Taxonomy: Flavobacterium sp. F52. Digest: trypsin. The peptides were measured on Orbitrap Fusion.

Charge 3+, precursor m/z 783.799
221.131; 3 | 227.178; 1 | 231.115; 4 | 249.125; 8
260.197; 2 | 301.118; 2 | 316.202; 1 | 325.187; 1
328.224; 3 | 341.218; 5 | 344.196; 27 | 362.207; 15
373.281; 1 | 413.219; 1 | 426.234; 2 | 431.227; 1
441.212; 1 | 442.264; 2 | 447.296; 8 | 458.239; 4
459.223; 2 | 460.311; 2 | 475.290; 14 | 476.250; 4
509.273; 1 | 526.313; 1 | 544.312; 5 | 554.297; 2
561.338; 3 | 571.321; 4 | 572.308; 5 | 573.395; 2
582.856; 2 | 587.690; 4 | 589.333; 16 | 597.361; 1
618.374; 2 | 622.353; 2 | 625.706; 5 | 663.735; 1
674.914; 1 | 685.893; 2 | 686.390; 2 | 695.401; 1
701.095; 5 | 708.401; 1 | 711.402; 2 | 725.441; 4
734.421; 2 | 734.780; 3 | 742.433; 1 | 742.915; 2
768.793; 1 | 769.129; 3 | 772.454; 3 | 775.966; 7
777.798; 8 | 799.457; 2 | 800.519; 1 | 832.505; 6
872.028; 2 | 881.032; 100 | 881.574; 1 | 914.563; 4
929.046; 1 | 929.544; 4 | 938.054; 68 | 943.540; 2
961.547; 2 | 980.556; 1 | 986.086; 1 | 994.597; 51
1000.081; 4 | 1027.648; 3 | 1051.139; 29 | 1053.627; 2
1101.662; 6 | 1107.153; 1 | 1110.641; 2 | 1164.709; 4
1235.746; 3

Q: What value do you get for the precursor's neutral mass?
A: Neutral mass = 3 × (m/z − 1.00728) = 2348.375 Da.

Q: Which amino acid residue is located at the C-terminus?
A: Lysine, i.e. K.

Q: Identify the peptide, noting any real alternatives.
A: FTILNPLTTIAHINNILSIIK, probability 99%

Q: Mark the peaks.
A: 231.115: b2-H2O | 249.125: b2 | 260.197: y2 | 325.187: int LNP | 328.224: int TIL | 341.218: int ILN | 344.196: b3-H2O | 362.207: b3 | 373.281: y3 | 426.234: int NPLT | 442.264: int TILN | 447.296: a4 | 460.311: y4 | 475.290: b4 | 561.338: a5 | 571.321: b5-H2O | 572.308: b5-NH3 | 573.395: y5 | 582.856: y10(2+) | 589.333: b5 | 597.361: int PLTTIA | 618.374: y11(2+) | 674.914: y12(2+) | 686.390: b6 | 701.095: y19(3+) | 725.441: y13(2+) | 734.780: y20(3+) | 775.966: y14(2+) | 777.798: prec-H2O(3+) | 800.519: y7 | 832.505: y15(2+) | 872.028: y16-H2O(2+) | 881.032: y16(2+) | 914.563: y8 | 929.046: y17-H2O(2+) | 929.544: y17-NH3(2+) | 938.054: y17(2+) | 980.556: b18-NH3(2+) | 986.086: y18-NH3(2+) | 994.597: y18(2+) | 1027.648: y9 | 1051.139: y19(2+) | 1101.662: y20(2+) | 1164.709: y10 | 1235.746: y11